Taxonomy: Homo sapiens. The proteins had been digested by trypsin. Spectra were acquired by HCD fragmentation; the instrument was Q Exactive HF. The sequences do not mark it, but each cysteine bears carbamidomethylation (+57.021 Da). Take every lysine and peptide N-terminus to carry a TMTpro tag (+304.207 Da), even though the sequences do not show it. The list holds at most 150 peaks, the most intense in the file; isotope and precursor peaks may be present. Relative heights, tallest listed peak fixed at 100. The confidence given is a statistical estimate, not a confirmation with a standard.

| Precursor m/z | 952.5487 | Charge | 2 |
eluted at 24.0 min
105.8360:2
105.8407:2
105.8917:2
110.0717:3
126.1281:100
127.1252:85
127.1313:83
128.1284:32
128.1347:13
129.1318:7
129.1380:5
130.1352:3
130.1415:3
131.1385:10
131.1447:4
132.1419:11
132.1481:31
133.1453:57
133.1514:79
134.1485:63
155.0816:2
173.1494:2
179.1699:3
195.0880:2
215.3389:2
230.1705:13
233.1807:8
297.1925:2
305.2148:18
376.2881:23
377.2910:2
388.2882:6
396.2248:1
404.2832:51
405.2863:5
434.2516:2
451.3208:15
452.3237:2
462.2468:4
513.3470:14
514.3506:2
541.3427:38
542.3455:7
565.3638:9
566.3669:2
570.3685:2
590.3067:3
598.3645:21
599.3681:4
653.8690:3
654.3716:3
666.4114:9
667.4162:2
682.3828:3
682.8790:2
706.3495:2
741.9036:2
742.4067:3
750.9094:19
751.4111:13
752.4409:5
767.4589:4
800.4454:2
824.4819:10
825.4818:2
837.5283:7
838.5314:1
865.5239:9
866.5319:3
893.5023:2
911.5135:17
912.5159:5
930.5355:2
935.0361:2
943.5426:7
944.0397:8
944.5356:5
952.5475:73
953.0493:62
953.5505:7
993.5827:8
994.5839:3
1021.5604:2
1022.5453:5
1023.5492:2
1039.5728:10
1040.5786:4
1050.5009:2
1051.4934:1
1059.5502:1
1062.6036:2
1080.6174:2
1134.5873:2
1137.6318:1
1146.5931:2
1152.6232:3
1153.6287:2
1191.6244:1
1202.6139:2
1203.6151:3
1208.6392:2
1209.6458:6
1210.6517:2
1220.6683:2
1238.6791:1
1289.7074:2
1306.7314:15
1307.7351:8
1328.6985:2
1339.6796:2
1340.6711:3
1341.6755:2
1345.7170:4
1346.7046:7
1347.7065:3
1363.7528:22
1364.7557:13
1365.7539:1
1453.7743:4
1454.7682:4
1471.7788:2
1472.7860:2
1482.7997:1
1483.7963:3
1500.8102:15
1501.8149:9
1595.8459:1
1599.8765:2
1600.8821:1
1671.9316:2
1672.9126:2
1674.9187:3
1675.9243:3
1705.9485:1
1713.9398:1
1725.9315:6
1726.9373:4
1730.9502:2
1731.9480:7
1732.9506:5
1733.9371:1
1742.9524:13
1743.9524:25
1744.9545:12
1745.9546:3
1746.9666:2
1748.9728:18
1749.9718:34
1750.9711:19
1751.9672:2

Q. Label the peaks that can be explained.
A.
110.0717: immonium H
126.1281: reporter ion
127.1252: reporter ion
127.1313: reporter ion
128.1284: reporter ion
128.1347: reporter ion
129.1318: reporter ion
129.1380: reporter ion
130.1352: reporter ion
130.1415: reporter ion
131.1385: reporter ion
131.1447: reporter ion
132.1419: reporter ion
132.1481: reporter ion
133.1453: reporter ion
133.1514: reporter ion
134.1485: reporter ion
155.0816: internal GP
195.0880: internal HG
305.2148: tag ion
376.2881: a1
377.2910: a1 isotope
396.2248: internal PGIQ
404.2832: b1
405.2863: b1 isotope
451.3208: y1
452.3237: y1 isotope
513.3470: a2
514.3506: a2 isotope
541.3427: b2
542.3455: b2 isotope
565.3638: y2
566.3669: y2 isotope
570.3685: a3
598.3645: b3
599.3681: b3 isotope
653.8690: y10++
654.3716: y10++ isotope
666.4114: y3
667.4162: y3 isotope
682.3828: y11++
682.8790: y11++ isotope
741.9036: y12-H2O++
742.4067: y12-H2O++ isotope
750.9094: y12++
751.4111: y12++ isotope
752.4409: b5
767.4589: y4
824.4819: y5
825.4818: y5 isotope
837.5283: a6
838.5314: a6 isotope
865.5239: b6
866.5319: b6 isotope
893.5023: y6-H2O
911.5135: y6
912.5159: y6 isotope
943.5426: precursor-H2O++
944.0397: precursor-H2O++ isotope
944.5356: precursor-H2O++ 2nd isotope
952.5475: precursor++
953.0493: precursor++ isotope
953.5505: precursor++ 2nd isotope
993.5827: b7
994.5839: b7 isotope
1021.5604: y7-H2O
1022.5453: y7-NH3
1023.5492: y7-NH3 isotope
1039.5728: y7
1040.5786: y7 isotope
1062.6036: b8-H2O
1080.6174: b8
1137.6318: b9
1220.6683: b10-H2O
1238.6791: b10
1289.7074: y10-NH3
1306.7314: y10
1307.7351: y10 isotope
1363.7528: y11
1364.7557: y11 isotope
1365.7539: y11 2nd isotope
1453.7743: b12
1454.7682: b12 isotope
1482.7997: y12-H2O
1483.7963: y12-NH3
1500.8102: y12
1501.8149: y12 isotope

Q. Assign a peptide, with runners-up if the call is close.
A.
1) VHGPGIQSGTTNK | 0.99

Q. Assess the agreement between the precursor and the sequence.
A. m/z (calc) = 952.5459; error = +2.9 ppm.

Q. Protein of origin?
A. Filamin-A (FLNA, P21333), residues 1360 to 1372.

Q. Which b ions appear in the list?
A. b1, b2, b3, b5, b6, b7, b8, b9, b10 and b12.

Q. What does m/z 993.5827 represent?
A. m/z 993.5827 is identified as b7, representing the first 7 residues (VHGPGIQ), charge 1+.